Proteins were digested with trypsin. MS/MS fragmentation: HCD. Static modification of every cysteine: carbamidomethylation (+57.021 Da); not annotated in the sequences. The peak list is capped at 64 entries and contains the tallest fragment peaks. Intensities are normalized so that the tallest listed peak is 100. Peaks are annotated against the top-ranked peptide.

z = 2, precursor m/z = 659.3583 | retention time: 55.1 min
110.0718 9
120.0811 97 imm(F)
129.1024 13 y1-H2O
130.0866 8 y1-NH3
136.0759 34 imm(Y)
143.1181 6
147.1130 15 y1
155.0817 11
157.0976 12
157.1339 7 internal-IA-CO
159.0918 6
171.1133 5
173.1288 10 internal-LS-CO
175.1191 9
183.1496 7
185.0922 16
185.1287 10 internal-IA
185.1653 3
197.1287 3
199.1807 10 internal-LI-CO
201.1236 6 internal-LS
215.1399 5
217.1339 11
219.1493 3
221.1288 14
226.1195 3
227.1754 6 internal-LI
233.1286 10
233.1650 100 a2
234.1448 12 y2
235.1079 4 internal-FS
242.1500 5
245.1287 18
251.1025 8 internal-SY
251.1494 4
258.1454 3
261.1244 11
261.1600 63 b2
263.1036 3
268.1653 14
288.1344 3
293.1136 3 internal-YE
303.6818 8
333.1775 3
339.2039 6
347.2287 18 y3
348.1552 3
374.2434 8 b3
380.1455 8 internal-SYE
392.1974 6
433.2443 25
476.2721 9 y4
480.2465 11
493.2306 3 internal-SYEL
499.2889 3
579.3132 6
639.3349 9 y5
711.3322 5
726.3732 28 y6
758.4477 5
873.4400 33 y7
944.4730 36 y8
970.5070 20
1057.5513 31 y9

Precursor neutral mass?
Multiplying (m/z − 1.00728) by 2 gives a neutral mass of 1316.702 Da.

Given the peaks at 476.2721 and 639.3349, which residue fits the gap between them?
The difference is 163.0628, which corresponds to tyrosine (Y), residue mass 163.0633.

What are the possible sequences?
FLIAFSYELSK
P(correct): 0.99
Probably co-isolated: YPSPFFVFGEK, charge 2, m/z 659.33; its peaks: b2 261.1244, y3 333.1775, b3 348.1552, y4 480.2465, y5 579.3132, y8 970.5070